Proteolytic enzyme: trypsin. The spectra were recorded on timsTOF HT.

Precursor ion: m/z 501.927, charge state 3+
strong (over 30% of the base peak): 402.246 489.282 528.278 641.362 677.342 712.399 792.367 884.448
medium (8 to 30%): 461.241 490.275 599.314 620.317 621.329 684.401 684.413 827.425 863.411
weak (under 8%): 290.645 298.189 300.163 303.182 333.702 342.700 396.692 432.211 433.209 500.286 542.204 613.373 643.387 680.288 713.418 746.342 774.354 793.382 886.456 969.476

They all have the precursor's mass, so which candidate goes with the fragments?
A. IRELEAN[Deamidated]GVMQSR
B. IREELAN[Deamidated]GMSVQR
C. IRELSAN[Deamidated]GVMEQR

Which one? B, IREELAN[Deamidated]GMSVQR.

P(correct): 0.99
Ions assigned:
y2: 303.182
y7++: 396.692
y3: 402.246
y8++: 432.211
y4: 489.282
a4: 500.286
b4: 528.278
y5: 620.317
b5: 641.362
y6: 677.342
a6: 684.401
b6: 712.399
y7-H2O: 774.354
y7: 792.367
b7: 827.425
y8: 863.411
b8: 884.448